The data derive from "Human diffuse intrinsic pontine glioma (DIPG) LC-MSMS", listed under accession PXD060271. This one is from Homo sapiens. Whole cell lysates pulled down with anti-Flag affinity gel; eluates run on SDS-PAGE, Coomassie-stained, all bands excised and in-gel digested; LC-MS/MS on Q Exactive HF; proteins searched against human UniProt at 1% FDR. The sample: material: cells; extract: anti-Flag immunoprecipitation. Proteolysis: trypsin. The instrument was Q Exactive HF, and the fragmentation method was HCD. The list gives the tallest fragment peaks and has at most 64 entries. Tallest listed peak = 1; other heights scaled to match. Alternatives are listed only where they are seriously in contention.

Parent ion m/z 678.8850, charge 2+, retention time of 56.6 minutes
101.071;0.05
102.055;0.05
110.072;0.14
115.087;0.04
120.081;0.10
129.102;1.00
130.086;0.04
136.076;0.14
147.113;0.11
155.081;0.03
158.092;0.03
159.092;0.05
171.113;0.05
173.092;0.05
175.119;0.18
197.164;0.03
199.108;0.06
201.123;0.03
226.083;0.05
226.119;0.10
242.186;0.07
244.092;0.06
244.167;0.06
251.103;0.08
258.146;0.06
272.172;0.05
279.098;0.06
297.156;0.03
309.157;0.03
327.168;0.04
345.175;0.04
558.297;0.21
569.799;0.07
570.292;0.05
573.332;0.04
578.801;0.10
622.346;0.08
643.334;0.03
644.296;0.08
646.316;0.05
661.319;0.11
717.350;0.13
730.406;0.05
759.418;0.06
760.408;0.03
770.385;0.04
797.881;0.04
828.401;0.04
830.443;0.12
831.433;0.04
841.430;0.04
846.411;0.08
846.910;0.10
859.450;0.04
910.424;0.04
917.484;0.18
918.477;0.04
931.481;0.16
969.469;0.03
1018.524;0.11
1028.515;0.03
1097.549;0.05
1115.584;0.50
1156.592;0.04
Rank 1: IKPTSAWNLAQK
P(correct): 0.99
Modifications: none; Chemical formula: C62H101N17O17; Theoretical neutral mass: 1355.7561 Da; Precursor mass error: -0.5 ppm; Matched intensity: 47%; Bond coverage: 8 of 11; Protein's organism: Homo sapiens; Neutral mass: 1355.755 Da; Stretches of unproven order: N8-Q11
Fragment assignments:
  101.071 imm. Q
  129.102 y1-H2O
  130.086 y1-NH3
  147.113 y1
  159.092 imm. W
  242.186 b2
  258.146 y2-NH3
  558.297 y10^2
  573.332 y5
  622.346 y11^2
  759.418 y6
  830.443 y7
  917.484 y8
  1018.524 y9
  1115.584 y10